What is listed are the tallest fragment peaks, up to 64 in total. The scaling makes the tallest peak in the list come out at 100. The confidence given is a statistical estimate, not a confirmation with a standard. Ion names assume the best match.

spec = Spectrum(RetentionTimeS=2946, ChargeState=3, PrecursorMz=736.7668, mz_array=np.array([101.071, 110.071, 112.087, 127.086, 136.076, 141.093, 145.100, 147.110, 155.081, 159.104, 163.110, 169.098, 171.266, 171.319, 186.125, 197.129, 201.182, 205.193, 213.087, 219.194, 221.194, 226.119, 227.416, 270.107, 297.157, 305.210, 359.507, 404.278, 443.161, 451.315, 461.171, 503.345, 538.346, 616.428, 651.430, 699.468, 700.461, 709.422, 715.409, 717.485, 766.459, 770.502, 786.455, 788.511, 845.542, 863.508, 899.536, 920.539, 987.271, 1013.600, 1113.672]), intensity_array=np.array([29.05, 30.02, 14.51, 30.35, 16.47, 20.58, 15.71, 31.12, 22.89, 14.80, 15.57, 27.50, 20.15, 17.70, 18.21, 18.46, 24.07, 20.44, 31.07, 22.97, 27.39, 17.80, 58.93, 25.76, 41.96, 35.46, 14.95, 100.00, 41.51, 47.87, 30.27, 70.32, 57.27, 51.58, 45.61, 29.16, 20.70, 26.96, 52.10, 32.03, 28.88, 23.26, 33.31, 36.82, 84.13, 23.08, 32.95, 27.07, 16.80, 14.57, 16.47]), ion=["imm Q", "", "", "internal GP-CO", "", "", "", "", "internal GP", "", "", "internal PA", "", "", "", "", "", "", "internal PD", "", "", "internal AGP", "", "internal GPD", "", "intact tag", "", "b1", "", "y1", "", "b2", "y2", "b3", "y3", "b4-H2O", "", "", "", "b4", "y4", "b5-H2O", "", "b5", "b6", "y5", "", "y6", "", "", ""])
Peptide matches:
1. [iTRAQ8plex]-VVLTAGPAQFGPDLSK[iTRAQ8plex], 99%
PTMs: an iTRAQ 8-plex tag on the N-terminus and an iTRAQ 8-plex tag on K16
Molecular formula: C87[13C]14H166N24[15N]2O28
Monoisotopic mass: 2207.2775 Da
Precursor error: +0.5 ppm
Explained intensity: 55%
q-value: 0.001
Measured neutral mass: 2207.279 Da

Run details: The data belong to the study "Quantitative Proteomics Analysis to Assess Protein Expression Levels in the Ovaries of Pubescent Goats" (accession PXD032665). The sample comes from Capra hircus. The digesting enzyme was trypsin. The instrument was Q Exactive HF.